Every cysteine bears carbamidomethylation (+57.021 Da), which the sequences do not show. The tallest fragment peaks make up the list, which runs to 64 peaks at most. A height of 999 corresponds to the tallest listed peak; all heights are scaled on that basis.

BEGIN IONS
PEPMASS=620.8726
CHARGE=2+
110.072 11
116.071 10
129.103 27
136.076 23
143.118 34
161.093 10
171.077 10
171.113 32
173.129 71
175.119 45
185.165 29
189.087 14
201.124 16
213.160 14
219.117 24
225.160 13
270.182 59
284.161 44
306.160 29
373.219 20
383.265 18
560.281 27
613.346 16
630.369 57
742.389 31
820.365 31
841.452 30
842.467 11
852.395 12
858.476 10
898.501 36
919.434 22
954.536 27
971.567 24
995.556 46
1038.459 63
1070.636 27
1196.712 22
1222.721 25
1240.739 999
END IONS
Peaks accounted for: 143.118 a_2, 171.113 b_2, 175.119 y_1, 270.182 b_3, 373.219 y_3, 383.265 b_4, 613.346 y_5-NH3, 630.369 y_5, 742.389 y_6-NH3, 841.452 y_7-NH3, 858.476 y_7, 954.536 y_8-NH3, 971.567 y_8, 1070.636 y_9, 1240.739 precursor
Possible sequences:
* GIVLVETRPTR, very strong, 99%
Modified residues: none; Molecular formula: C54H97N17O16; Share of listed intensity explained: 69%; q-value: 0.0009; Source protein: Acetyl-CoA carboxylase, putative (Tb08.10K10.720, Q57YR7); Protein positions: 1836-1846; Cleavage: one end was not made by the enzyme

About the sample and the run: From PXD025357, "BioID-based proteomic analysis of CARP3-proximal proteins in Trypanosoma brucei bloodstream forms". Sample: Trypanosoma brucei. Proteins were proteolysed with trypsin. MS/MS acquired on Q Exactive. Where isotope peaks gave a fragment's charge, it was converted to its singly charged m/z.